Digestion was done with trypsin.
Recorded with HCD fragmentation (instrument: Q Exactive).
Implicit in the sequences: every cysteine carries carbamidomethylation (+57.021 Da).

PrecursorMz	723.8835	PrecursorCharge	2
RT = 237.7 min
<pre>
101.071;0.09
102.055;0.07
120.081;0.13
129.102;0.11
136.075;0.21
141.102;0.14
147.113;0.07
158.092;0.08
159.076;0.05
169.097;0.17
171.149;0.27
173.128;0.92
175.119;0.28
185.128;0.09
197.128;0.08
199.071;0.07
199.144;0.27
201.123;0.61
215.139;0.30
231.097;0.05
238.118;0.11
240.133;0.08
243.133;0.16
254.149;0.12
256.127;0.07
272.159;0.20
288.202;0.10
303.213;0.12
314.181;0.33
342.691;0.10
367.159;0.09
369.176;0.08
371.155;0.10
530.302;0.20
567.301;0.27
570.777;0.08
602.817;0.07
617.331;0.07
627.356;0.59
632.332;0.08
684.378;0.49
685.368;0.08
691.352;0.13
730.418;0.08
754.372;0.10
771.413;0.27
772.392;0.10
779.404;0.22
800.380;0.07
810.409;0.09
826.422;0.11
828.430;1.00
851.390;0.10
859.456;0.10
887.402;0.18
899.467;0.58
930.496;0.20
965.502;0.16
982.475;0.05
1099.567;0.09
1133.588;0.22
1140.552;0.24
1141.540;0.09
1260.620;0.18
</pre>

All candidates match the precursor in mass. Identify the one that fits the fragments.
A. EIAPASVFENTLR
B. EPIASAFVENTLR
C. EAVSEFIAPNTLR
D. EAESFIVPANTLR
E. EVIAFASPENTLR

EIAPASVFENTLR (A).

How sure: 99%
Explained peaks: {"a1": 102.06, "imm(F)": 120.08, "y1-NH3": 158.09, "y1": 175.12, "a2": 215.14, "b2": 243.13, "y2": 288.20, "y10²⁺": 567.30, "y11²⁺": 602.82, "y5": 632.33, "y6": 779.40, "y8": 965.50, "y10": 1133.59, "b11-H2O": 1141.54}
Apparently also in the isolation window: SIASEQGVDLASIAGSGPGGQIR (3+, m/z 724.04): b2 201.12, b3 272.16, y5 530.30, y6 627.36, y7 684.38, y8 771.41, y9 828.43, b9 887.40, y10 899.47